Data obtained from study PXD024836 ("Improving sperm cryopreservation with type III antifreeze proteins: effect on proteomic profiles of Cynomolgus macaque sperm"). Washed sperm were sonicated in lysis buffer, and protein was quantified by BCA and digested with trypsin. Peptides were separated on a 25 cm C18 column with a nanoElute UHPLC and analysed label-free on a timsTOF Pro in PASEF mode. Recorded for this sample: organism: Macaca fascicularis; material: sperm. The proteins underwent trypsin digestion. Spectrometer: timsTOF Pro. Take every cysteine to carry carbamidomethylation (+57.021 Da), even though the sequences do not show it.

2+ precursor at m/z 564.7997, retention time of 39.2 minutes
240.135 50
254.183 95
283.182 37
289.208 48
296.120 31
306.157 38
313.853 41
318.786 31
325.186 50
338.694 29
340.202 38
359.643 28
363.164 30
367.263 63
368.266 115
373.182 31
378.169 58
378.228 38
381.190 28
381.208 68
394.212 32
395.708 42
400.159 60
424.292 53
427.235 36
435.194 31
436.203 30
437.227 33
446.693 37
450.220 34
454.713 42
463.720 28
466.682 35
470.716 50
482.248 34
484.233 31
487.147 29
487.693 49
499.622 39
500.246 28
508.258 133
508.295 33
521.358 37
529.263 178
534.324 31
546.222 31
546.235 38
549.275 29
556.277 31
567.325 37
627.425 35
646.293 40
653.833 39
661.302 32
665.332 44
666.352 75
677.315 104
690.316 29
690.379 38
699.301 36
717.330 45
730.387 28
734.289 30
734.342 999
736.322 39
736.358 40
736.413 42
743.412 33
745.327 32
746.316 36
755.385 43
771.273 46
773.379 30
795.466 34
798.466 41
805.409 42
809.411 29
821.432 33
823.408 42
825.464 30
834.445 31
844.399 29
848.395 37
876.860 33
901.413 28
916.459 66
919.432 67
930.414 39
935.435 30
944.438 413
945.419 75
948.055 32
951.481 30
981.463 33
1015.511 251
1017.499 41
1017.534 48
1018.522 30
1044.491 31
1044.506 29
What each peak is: a(3) (254.18) | y(2) (306.16) | y(3) (435.19) | y(8)-NH3²⁺ (450.22) | y(9)²⁺ (508.26) | y(4)-H2O (546.24) | parent-NH3²⁺ (556.28) | y(5) (677.32) | y(6)-NH3 (717.33) | y(6) (734.34) | y(8) (916.46) | y(9) (1015.51)
Best hit: IVS(-h2o)IGLEEMR
Confidence in the match: 85%
Modified residues: dehydration on S3
Chemical formula: C49H85N13O15S
Theoretical neutral mass: 1127.6009 Da
Mass error: -14.2 ppm
Cleavages seen: 6 of 9